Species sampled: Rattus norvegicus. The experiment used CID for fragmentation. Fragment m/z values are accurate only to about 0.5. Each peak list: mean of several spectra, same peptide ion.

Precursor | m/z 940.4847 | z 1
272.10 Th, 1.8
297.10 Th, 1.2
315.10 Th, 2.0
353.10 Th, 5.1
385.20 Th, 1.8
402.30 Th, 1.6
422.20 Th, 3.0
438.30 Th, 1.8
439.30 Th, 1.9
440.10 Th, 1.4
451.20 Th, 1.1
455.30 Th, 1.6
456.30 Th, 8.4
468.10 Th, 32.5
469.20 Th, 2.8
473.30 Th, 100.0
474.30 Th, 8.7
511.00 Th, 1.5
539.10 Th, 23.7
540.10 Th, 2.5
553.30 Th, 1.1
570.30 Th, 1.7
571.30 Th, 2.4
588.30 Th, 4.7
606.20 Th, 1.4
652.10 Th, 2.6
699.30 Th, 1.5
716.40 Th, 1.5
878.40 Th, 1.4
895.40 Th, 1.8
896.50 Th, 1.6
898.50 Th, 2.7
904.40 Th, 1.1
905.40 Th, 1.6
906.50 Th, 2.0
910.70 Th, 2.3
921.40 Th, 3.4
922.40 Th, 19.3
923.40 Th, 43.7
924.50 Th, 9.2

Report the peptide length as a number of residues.
Peptide length = 8 residues.

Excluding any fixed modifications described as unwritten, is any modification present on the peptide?
Yes. To be listed: cyclisation to pyroglutamate on Q1.

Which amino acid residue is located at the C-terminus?
Arginine (R)

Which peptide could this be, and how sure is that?
Q[Gln->pyro-Glu]IQDAINR
Reliability: almost certain

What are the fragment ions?
m/z 456.30: y4-NH3
m/z 468.10: b4
m/z 469.20: b4+i
m/z 473.30: y4
m/z 474.30: y4+i
m/z 539.10: b5
m/z 540.10: b5+i
m/z 588.30: y5
m/z 922.40: precursor-H2O
m/z 923.40: precursor-NH3